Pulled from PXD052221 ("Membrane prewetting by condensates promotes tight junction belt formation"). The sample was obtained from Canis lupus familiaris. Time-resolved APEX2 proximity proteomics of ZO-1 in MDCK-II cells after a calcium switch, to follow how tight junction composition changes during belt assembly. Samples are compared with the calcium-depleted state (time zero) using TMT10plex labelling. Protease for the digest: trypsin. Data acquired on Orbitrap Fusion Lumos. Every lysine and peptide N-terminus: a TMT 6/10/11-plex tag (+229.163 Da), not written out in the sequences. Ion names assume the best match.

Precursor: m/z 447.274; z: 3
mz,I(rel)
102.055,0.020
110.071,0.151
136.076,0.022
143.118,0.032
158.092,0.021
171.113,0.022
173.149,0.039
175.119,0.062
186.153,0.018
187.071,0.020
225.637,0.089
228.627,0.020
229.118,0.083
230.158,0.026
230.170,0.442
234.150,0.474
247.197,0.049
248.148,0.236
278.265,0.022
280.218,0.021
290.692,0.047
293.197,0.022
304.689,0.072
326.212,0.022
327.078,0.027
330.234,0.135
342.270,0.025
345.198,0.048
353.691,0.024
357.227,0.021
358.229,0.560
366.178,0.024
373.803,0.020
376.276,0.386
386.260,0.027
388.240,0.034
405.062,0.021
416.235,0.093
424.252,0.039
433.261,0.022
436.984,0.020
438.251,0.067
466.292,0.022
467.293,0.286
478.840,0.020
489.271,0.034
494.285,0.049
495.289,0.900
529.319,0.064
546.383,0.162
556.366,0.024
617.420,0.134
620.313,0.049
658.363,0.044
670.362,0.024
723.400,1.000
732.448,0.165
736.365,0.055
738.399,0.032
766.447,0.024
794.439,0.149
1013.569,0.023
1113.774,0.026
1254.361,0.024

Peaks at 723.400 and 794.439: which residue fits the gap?
For a gap of 71.039, the match is alanine (A), with residue mass 71.037.

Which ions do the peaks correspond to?
376.276 (y1), 546.383 (y3), 617.420 (y4), 732.448 (y5), 358.229 (b1), 495.289 (b2), 248.148 (b2 2+), 304.689 (b3 2+), 723.400 (b4), 794.439 (b5), 353.691 (b4-NH3 2+), 438.251 (b6-H2O 2+), 330.234 (a1), 467.293 (a2), 766.447 (a5), 143.118 (int. AV-CO), 171.113 (int. AV), 187.071 (int. DA), 229.118 (int. ID), 366.178 (int. HID), 110.071 (immonium H), 230.170 (cleaved tag)

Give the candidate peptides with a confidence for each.
QHIDAVAK [0.99]

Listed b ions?
b1, b2, b3, b4 and b5.

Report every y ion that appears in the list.
y1, y3, y4 and y5.